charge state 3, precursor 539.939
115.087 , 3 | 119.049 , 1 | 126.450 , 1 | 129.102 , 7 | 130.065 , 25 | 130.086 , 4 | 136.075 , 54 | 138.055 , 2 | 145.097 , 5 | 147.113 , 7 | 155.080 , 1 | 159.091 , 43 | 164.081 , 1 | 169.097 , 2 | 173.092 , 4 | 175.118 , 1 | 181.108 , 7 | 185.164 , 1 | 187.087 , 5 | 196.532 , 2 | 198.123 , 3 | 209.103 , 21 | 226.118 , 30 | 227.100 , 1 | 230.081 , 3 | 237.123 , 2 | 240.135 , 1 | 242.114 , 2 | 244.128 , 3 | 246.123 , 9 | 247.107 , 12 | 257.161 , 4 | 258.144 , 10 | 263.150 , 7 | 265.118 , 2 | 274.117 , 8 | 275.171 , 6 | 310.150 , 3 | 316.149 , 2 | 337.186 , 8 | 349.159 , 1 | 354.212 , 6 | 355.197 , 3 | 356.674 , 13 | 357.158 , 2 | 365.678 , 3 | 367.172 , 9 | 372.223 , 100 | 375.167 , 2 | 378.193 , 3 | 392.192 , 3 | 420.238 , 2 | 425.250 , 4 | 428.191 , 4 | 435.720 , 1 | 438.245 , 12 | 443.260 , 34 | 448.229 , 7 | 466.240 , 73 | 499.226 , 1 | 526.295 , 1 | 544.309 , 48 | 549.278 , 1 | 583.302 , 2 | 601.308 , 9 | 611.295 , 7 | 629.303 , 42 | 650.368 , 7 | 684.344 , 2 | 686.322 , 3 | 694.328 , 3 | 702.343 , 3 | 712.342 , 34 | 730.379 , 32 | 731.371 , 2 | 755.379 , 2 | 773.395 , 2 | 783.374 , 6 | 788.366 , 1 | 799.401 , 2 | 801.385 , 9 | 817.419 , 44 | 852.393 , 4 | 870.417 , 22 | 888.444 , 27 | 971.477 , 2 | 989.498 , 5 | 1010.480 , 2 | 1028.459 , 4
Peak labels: y1-H2O = 129.102 | y1-NH3 = 130.086 | imm. Y = 136.075 | int(AT-CO) = 145.097 | y1 = 147.113 | int(AT-H2O) = 155.080 | imm. W = 159.091 | int(AP) = 169.097 | int(AT) = 173.092 | a2 = 181.108 | int(PQ-CO) = 198.123 | b2 = 209.103 | int(PQ) = 226.118 | int(YT-CO) = 237.123 | int(SW-CO) = 246.123 | int(YT-H2O) = 247.107 | y2-H2O = 257.161 | y2-NH3 = 258.144 | int(YT) = 265.118 | int(SW) = 274.117 | y2 = 275.171 | b3 = 310.150 | b4-H2O = 349.159 | y3-H2O = 354.212 | y3-NH3 = 355.197 | b7-H2O++ = 356.674 | int(SWT-H2O) = 357.158 | b7++ = 365.678 | b4 = 367.172 | y3 = 372.223 | int(SWT) = 375.167 | b8-H2O++ = 392.192 | y4-H2O = 425.250 | a5 = 438.245 | y4 = 443.260 | b5-H2O = 448.229 | b5 = 466.240 | y5-H2O = 526.295 | y5 = 544.309 | a6 = 601.308 | b6-H2O = 611.295 | b6 = 629.303 | b7-H2O = 712.342 | a8 = 773.395 | b8-H2O = 783.374 | y7-H2O = 799.401 | b8 = 801.385 | y7 = 817.419 | y9 = 989.498
First choice: HATGVYTASWTAPQK
Est. probability: 99%
Modified residues: none
Calculated mass: 1616.7947 Da
Backbone bonds with an ion: 12 of 14
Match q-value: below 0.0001
Neutral mass: 1616.795 Da

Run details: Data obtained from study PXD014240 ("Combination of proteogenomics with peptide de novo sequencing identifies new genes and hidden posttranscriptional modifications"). Sample origin: Sordaria macrospora. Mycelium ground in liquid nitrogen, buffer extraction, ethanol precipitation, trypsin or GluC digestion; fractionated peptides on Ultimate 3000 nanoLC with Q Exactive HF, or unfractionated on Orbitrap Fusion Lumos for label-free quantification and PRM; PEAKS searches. The sample: strain: R19027 (wild type); genotype: wild type; genome: PRJNA391581; material: mycelium; time: 7 days; medium: BMM liquid medium; method: trypsin digestion, pH 8. The proteins were cleaved with trypsin.